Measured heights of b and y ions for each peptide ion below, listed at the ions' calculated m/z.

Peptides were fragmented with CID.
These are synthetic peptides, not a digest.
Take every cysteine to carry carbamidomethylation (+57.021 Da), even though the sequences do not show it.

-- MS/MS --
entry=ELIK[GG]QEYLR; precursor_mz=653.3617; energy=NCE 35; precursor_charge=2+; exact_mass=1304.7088
Mz 243.134 Int 12 [b2]
Mz 288.203 Int 4 [y2]
Mz 299.682 Int 7 [b4^2+]
Mz 354.687 Int 5 [y5^2+]
Mz 356.218 Int 42 [b3]
Mz 363.711 Int 2 [b5^2+]
Mz 451.266 Int 60 [y3]
Mz 475.756 Int 71 [y6^2+]
Mz 509.764 Int 23 [b7^2+]
Mz 532.298 Int 100 [y7^2+]
Mz 566.306 Int 6 [b8^2+]
Mz 580.309 Int 59 [y4]
Mz 588.840 Int 37 [y8^2+]
Mz 598.356 Int 28 [b4]
Mz 708.367 Int 73 [y5]
Mz 726.414 Int 13 [b5]
Mz 855.457 Int 5 [b6]
Mz 950.505 Int 61 [y6]
Mz 1018.520 Int 11 [b7]
Mz 1063.589 Int 9 [y7]
Mz 1131.604 Int 10 [b8]

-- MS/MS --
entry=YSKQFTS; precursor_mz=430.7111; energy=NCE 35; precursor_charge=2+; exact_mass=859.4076
Mz 207.098 Int 22 [y2]
Mz 251.103 Int 42 [b2]
Mz 327.666 Int 1 [b5^2+]
Mz 354.166 Int 5 [y3]
Mz 378.190 Int 100 [b6^2+]
Mz 379.198 Int 30 [b3]
Mz 482.225 Int 5 [y4]
Mz 507.256 Int 8 [b4]
Mz 610.320 Int 96 [y5]
Mz 654.325 Int 33 [b5]
Mz 697.352 Int 40 [y6]
Mz 755.372 Int 56 [b6]

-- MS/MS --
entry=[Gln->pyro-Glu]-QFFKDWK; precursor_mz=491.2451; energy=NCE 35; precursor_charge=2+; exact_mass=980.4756
Mz 147.113 Int 1 [y1]
Mz 288.661 Int 6 [y4^2+]
Mz 333.192 Int 78 [y2]
Mz 362.195 Int 8 [y5^2+]
Mz 418.192 Int 2 [b6^2+]
Mz 448.219 Int 7 [y3]
Mz 534.271 Int 4 [b4]
Mz 576.314 Int 3 [y4]
Mz 649.298 Int 100 [b5]
Mz 723.382 Int 1 [y5]
Mz 835.377 Int 5 [b6]

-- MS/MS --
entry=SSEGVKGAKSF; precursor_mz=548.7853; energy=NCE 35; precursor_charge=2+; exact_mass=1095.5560
Mz 166.086 Int 6 [y1]
Mz 175.071 Int 4 [b2]
Mz 253.118 Int 27 [y2]
Mz 304.114 Int 2 [b3]
Mz 361.135 Int 6 [b4]
Mz 368.721 Int 1 [y7^2+]
Mz 381.213 Int 6 [y3]
Mz 397.232 Int 12 [y8^2+]
Mz 422.730 Int 11 [b9^2+]
Mz 452.250 Int 17 [y4]
Mz 460.204 Int 10 [b5]
Mz 461.753 Int 24 [y9^2+]
Mz 466.246 Int 100 [b10^2+]
Mz 505.269 Int 13 [y10^2+]
Mz 509.272 Int 21 [y5]
Mz 588.299 Int 4 [b6]
Mz 637.367 Int 29 [y6]
Mz 645.320 Int 3 [b7]
Mz 716.357 Int 25 [b8]
Mz 736.435 Int 5 [y7]
Mz 793.457 Int 27 [y8]
Mz 844.452 Int 69 [b9]
Mz 922.499 Int 10 [y9]
Mz 931.484 Int 3 [b10]

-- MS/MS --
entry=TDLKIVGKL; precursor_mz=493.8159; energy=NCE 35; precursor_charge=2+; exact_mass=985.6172
Mz 217.082 Int 21 [b2]
Mz 260.197 Int 6 [y2]
Mz 286.176 Int 1 [b5^2+]
Mz 317.218 Int 20 [y3]
Mz 329.237 Int 8 [y6^2+]
Mz 330.166 Int 10 [b3]
Mz 364.221 Int 10 [b7^2+]
Mz 385.779 Int 100 [y7^2+]
Mz 416.287 Int 22 [y4]
Mz 428.269 Int 22 [b8^2+]
Mz 443.292 Int 9 [y8^2+]
Mz 458.261 Int 17 [b4]
Mz 529.371 Int 41 [y5]
Mz 571.345 Int 17 [b5]
Mz 657.466 Int 28 [y6]
Mz 670.413 Int 40 [b6]
Mz 727.435 Int 25 [b7]
Mz 770.550 Int 27 [y7]
Mz 855.530 Int 10 [b8]
Mz 885.577 Int 2 [y8]

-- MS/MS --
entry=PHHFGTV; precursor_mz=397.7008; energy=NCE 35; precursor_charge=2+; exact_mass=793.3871
Mz 118.086 Int 5 [y1]
Mz 219.134 Int 20 [y2]
Mz 235.119 Int 60 [b2]
Mz 260.127 Int 3 [b4^2+]
Mz 276.155 Int 12 [y3]
Mz 288.638 Int 9 [b5^2+]
Mz 339.161 Int 100 [b6^2+]
Mz 349.174 Int 11 [y6^2+]
Mz 372.178 Int 47 [b3]
Mz 423.224 Int 14 [y4]
Mz 519.246 Int 31 [b4]
Mz 560.283 Int 24 [y5]
Mz 576.268 Int 20 [b5]
Mz 677.315 Int 23 [b6]
Mz 697.342 Int 13 [y6]

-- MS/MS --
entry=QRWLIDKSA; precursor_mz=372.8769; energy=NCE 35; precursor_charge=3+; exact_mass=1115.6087
Mz 177.087 Int 3 [y2]
Mz 210.608 Int 2 [y4^2+]
Mz 236.127 Int 3 [b3^2+]
Mz 267.150 Int 40 [y5^2+]
Mz 285.167 Int 3 [b2]
Mz 292.669 Int 29 [b4^2+]
Mz 305.182 Int 8 [y3]
Mz 323.692 Int 21 [y6^2+]
Mz 349.211 Int 32 [b5^2+]
Mz 416.732 Int 3 [y7^2+]
Mz 420.209 Int 100 [y4]
Mz 471.246 Int 18 [b3]
Mz 494.782 Int 5 [y8^2+]
Mz 514.288 Int 5 [b8^2+]
Mz 533.293 Int 76 [y5]
Mz 584.330 Int 47 [b4]
Mz 646.377 Int 3 [y6]

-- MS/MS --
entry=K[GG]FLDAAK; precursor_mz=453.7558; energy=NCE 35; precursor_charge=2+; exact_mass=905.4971
Mz 147.113 Int 25 [y1]
Mz 218.150 Int 13 [y2]
Mz 259.153 Int 2 [y5^2+]
Mz 289.187 Int 84 [y3]
Mz 309.666 Int 4 [b4^2+]
Mz 345.184 Int 10 [b5^2+]
Mz 380.703 Int 7 [b6^2+]
Mz 390.214 Int 41 [b2]
Mz 404.214 Int 54 [y4]
Mz 503.298 Int 32 [b3]
Mz 517.298 Int 100 [y5]
Mz 618.325 Int 71 [b4]
Mz 664.366 Int 53 [y6]
Mz 689.362 Int 19 [b5]
Mz 760.399 Int 72 [b6]

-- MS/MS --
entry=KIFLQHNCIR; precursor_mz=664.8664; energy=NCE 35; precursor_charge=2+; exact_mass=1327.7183
Mz 242.186 Int 2 [b2]
Mz 288.203 Int 3 [y2]
Mz 350.171 Int 2 [y5^2+]
Mz 389.255 Int 7 [b3]
Mz 414.201 Int 2 [y6^2+]
Mz 448.234 Int 11 [y3]
Mz 470.743 Int 8 [y7^2+]
Mz 502.339 Int 10 [b4]
Mz 521.269 Int 3 [b8^2+]
Mz 544.277 Int 100 [y8^2+]
Mz 562.277 Int 30 [y4]
Mz 577.811 Int 6 [b9^2+]
Mz 600.819 Int 73 [y9^2+]
Mz 630.397 Int 13 [b5]
Mz 699.336 Int 57 [y5]
Mz 767.456 Int 14 [b6]
Mz 827.394 Int 52 [y6]
Mz 881.499 Int 4 [b7]
Mz 940.478 Int 34 [y7]
Mz 1041.530 Int 4 [b8]
Mz 1087.547 Int 34 [y8]
Mz 1154.614 Int 11 [b9]
Mz 1200.631 Int 5 [y9]